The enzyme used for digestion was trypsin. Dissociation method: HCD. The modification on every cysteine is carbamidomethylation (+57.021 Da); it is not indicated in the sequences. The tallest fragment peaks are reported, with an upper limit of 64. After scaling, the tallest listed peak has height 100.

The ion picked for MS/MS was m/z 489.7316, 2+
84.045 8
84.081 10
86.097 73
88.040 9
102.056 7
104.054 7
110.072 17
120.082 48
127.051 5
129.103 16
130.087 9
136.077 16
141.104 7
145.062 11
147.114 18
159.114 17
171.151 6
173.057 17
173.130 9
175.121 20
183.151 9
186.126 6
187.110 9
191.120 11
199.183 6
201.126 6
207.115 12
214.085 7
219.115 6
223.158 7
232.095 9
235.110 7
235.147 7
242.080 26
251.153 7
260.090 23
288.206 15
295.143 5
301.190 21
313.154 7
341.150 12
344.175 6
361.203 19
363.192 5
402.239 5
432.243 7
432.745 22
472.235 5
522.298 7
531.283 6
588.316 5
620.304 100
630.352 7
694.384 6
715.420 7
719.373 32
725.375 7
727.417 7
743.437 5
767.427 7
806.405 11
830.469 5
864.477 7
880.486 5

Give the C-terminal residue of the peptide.
Arginine, R.

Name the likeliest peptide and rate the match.
#1 DGSVMQWR	firm, 99%

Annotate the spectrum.
imm Q-NH3 (84.045) | a1 (88.040) | imm M (104.054) | a2 (145.062) | b2 (173.057) | y1 (175.121) | a3 (232.095) | b3-H2O (242.080) | b3 (260.090) | b4-H2O (341.150) | y2-NH3 (344.175) | y2 (361.203) | y3-NH3 (472.235) | y4 (620.304) | y5 (719.373) | y6 (806.405)